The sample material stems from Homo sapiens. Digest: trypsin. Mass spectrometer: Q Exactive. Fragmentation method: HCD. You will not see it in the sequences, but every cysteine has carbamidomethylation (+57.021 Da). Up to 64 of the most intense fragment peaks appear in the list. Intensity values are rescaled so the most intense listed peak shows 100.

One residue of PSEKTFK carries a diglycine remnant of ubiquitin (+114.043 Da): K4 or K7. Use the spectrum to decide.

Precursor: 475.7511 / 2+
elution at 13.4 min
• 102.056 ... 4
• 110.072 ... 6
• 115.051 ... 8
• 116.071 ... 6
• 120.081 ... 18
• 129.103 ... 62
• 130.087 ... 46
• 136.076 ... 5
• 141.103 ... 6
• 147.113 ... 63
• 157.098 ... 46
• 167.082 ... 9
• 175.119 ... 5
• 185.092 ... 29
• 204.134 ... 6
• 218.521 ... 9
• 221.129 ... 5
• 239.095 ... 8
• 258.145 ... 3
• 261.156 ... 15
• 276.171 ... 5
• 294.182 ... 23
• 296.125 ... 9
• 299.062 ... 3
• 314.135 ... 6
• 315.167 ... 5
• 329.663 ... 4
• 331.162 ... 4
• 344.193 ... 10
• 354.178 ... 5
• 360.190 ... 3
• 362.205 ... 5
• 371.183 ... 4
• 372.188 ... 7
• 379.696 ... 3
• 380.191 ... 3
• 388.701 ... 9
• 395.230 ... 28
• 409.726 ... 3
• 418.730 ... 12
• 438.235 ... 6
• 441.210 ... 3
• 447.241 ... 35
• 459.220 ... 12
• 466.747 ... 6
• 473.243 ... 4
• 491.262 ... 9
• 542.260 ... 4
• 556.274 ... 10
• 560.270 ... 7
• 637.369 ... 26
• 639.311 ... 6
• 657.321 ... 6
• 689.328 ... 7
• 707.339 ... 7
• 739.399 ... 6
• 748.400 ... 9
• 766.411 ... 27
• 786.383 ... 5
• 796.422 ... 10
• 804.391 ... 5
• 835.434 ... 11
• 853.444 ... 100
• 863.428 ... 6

y1 at 147.113, y2 at 294.182 and y3 at 395.230: consistent with K4, not with K7. Assigned site K4: PSEK(gg)TFK.

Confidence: 0.99
Peak annotations: {"y1 +K": 147.113, "y2 +F": 294.182, "y3 +T": 395.230, "y4 +K(gg)": 637.369, "y5 +E": 766.411, "y6 +S": 853.444, "b2 +PS": 185.092, "b3 +E": 314.135, "b4 +K(gg)": 556.274, "b5 +T": 657.321, "b6 +F": 804.391, "y1-H2O": 129.103, "y1-NH3": 130.087, "y2-H2O": 276.171, "y5-H2O": 748.400, "y6-H2O": 835.434, "b2-H2O": 167.082, "b3-H2O": 296.125, "b5-H2O": 639.311, "b6-H2O": 786.383, "a2": 157.098, "prec-H2O++": 466.747, "int K(gg)T": 344.193, "int EK(gg)-H2O": 354.178, "int EK(gg)": 372.188, "int SEK(gg)-H2O": 441.210, "int SEK(gg)": 459.220, "int K(gg)TF": 491.262, "int SEK(gg)T": 560.270, "immonium E": 102.056, "immonium F": 120.081}